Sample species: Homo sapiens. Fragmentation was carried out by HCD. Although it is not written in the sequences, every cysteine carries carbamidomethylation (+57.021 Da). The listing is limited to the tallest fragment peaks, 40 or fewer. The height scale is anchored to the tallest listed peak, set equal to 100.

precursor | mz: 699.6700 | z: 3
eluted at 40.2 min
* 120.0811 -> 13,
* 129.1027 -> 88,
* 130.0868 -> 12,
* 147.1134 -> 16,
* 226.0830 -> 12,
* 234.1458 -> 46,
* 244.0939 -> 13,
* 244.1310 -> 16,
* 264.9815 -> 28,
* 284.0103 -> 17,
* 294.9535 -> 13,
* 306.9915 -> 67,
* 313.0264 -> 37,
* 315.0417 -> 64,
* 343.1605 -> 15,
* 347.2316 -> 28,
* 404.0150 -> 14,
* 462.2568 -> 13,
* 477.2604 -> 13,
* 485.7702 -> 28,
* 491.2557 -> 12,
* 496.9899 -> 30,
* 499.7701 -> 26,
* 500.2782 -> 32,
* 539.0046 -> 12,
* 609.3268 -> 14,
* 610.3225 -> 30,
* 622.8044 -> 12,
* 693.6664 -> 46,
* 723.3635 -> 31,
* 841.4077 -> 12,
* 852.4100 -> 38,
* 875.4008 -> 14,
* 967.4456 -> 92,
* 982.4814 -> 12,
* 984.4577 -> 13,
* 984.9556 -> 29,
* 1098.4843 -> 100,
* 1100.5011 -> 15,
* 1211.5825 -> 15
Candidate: (ac)-AMKKQQELMDENFDLSK, 90%
Theoretical neutral mass: 2095.9918 Da; Cleavages seen: 10 of 16; Protein: Calcium-binding and coiled-coil domain-containing protein 2 (CALCOCO2, Q13137); Species: Homo sapiens; Precursor neutral mass: 2095.988 Da
Assignments:
* 120.0811 -> 13 imm. F,
* 129.1027 -> 88 y1-H2O,
* 130.0868 -> 12 y1-NH3,
* 147.1134 -> 16 y1,
* 226.0830 -> 12 int EN-H2O,
* 234.1458 -> 46 y2,
* 244.0939 -> 13 int EN,
* 244.1310 -> 16 unknown,
* 264.9815 -> 28 unknown,
* 284.0103 -> 17 unknown,
* 294.9535 -> 13 unknown,
* 306.9915 -> 67 unknown,
* 313.0264 -> 37 unknown,
* 315.0417 -> 64 unknown,
* 343.1605 -> 15 unknown,
* 347.2316 -> 28 y3,
* 404.0150 -> 14 unknown,
* 462.2568 -> 13 y4,
* 477.2604 -> 13 unknown,
* 485.7702 -> 28 unknown,
* 491.2557 -> 12 b8-H2O 2+,
* 496.9899 -> 30 unknown,
* 499.7701 -> 26 unknown,
* 500.2782 -> 32 b8 2+,
* 539.0046 -> 12 unknown,
* 609.3268 -> 14 y5,
* 610.3225 -> 30 unknown,
* 622.8044 -> 12 unknown,
* 693.6664 -> 46 parent-H2O 3+,
* 723.3635 -> 31 y6,
* 841.4077 -> 12 unknown,
* 852.4100 -> 38 y7,
* 875.4008 -> 14 unknown,
* 967.4456 -> 92 y8,
* 982.4814 -> 12 unknown,
* 984.4577 -> 13 unknown,
* 984.9556 -> 29 unknown,
* 1098.4843 -> 100 y9,
* 1100.5011 -> 15 unknown,
* 1211.5825 -> 15 y10